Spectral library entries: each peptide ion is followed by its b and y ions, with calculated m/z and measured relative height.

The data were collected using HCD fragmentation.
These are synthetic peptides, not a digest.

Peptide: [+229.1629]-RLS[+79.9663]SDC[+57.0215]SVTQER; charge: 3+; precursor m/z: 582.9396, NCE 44
(175.119 100) (y1)
(193.639 63) (b1 2+)
(250.181 7) (b2 2+)
(267.138 2) (y4 2+)
(304.162 15) (y2)
(333.681 2) (b3 2+)
(386.271 12) (b1)
(432.220 20) (y3)
(434.710 8) (b5 2+)
(499.355 3) (b2)
(514.725 2) (b6 2+)
(533.268 76) (y4)
(632.336 31) (y5)
(719.368 32) (y6)
(879.399 25) (y7)
(994.426 4) (y8)
(1081.458 3) (y9)

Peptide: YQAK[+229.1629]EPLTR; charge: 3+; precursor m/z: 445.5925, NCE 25
(175.119 4) (y1)
(243.655 4) (y4 2+)
(276.167 1) (y2)
(292.129 19) (b2)
(360.716 8) (b4 2+)
(363.166 3) (b3)
(389.251 2) (y3)
(425.237 6) (b5 2+)
(486.303 36) (y4)
(486.806 17) (y6 2+)
(522.324 100) (y7 2+)
(586.353 15) (y8 2+)
(615.346 10) (y5)
(849.467 1) (b5)

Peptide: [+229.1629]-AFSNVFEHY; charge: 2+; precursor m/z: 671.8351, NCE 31
(301.207 5) (b1)
(319.140 48) (y2)
(448.183 6) (y3)
(448.276 5) (b2)
(535.308 4) (b3)
(581.298 20) (b8 2+)
(595.251 6) (y4)
(649.351 42) (b4)
(748.419 63) (b5)
(895.488 41) (b6)
(1024.530 100) (b7)
(1042.463 2) (y8)